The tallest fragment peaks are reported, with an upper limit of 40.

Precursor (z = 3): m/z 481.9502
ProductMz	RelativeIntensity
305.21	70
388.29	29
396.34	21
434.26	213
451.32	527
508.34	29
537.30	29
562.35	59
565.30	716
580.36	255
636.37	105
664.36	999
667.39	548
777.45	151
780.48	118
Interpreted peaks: 451.32 is y1 +K[TMTpro] | 580.36 is y2 +E | 667.39 is y3 +S | 780.48 is y4 +L | 434.26 is b1 +[TMTpro]-E | 565.30 is b2 +M | 664.36 is b3 +V | 777.45 is b4 +L | 562.35 is y2-H2O | 537.30 is a2 | 636.37 is a3 | 305.21 is cleaved tag
Putative peptide: [TMTpro]-EMVLSEK[TMTpro] (confidence 0.99)
Monoisotopic mass: 1442.8300 Da | Error: -0.8 ppm | Explained intensity: 98% | Bonds covered: 6 of 6 | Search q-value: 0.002

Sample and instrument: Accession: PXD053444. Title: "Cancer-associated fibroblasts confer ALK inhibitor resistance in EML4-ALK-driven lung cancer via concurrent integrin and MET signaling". Sample organism: Homo sapiens. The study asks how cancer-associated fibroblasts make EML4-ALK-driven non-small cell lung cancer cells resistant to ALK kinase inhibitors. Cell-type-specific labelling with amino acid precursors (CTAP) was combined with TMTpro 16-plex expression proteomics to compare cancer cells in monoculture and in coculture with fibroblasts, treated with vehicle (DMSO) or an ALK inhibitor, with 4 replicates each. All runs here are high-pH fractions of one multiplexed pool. Experimental condition: run type: fraction series; extract: whole proteome (no phospho-enrichment); tmt channels: vehicle (DMSO) or ALK inhibitor (AL1), monoculture or coculture with fibroblasts, 4 replicates each; fraction: 13. Peptides were produced with trypsin as the protease. MS/MS acquired on Q Exactive.